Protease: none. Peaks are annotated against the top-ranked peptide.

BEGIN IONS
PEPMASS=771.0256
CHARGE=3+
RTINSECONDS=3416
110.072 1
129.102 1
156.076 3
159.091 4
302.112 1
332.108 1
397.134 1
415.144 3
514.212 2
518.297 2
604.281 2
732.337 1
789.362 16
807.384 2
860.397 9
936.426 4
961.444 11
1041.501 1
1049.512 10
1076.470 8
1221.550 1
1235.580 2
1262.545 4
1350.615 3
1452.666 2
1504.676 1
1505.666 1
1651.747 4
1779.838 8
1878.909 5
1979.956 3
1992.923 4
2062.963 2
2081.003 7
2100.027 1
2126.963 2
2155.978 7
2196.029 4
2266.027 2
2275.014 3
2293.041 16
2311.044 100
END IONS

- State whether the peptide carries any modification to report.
  No, none.

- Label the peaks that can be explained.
  156.08: y1, 604.28: y4, 732.34: y5, 789.36: y6, 860.40: y7, 961.44: y8, 1076.47: y9, 1262.55: y10, 1504.68: y12, 1651.75: y13, 1779.84: y14, 1878.91: y15, 1979.96: y16, 2081.00: y17, 2196.03: y18, 332.11: b3, 807.38: b7, 936.43: b8, 1049.51: b9, 1235.58: b10, 1350.62: b11, 1992.92: b17, 2155.98: b18, 415.14: b4-H2O, 514.21: b5-H2O, 1505.67: b13-NH3, 2311.04: prec, 302.11: internal WD, 518.30: internal KFEI, 110.07: immonium H, 159.09: immonium W

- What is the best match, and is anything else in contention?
  DDTTVKFEIWDTAGQERYH
Confidence: 99%
Could also be: none found

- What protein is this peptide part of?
  Ras-related protein Rab-5C (RAB5C, Q58DS9), residues 66 to 84 (shared; other genes: 2).

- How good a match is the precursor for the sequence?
  Taking 771.0257 as the calculated m/z, the error equals -0.1 ppm.

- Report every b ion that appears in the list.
  b3, b7, b8, b9, b10, b11, b17 and b18.

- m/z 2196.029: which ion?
  m/z 2196.029: y18, the last 18 residues (DTTVKFEIWDTAGQERYH), charge 1+.